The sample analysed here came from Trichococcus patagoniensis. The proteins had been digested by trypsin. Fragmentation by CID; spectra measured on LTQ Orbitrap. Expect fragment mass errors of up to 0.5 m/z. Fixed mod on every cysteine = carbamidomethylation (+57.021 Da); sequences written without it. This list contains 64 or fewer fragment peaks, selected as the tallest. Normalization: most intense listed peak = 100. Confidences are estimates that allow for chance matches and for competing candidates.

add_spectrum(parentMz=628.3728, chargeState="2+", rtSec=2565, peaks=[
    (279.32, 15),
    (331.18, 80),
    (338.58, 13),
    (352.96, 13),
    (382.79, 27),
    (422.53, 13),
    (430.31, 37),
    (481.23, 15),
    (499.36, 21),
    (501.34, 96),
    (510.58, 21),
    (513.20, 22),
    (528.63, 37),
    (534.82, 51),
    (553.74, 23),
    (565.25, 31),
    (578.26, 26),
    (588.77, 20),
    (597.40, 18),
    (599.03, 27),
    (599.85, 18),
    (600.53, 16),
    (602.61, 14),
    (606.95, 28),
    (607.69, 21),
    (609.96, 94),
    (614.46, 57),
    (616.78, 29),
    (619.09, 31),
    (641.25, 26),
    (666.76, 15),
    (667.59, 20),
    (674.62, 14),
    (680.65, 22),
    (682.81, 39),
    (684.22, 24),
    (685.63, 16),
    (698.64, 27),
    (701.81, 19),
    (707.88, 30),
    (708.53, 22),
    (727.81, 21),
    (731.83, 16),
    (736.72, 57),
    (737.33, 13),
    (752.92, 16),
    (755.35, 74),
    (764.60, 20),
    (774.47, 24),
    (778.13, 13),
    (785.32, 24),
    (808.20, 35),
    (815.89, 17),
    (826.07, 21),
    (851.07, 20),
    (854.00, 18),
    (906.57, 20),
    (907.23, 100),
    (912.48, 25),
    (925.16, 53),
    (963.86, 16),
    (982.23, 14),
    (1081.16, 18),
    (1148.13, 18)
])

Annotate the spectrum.
331.18 [y3], 430.31 [y4], 501.34 [y5], 614.46 [y6], 912.48 [y9], 755.35 [b7], 737.33 [b7-H2O], 619.09 [precursor-H2O++]

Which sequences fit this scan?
{"ETIGQLIAVGVR": "confident, 99%"}

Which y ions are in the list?
y3, y4, y5, y6 and y9.

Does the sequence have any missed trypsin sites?
No missed cleavages.

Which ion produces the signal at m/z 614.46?
The peak at m/z 614.46 is assigned to y6, which represents the last 6 residues (IAVGVR), charge 1+.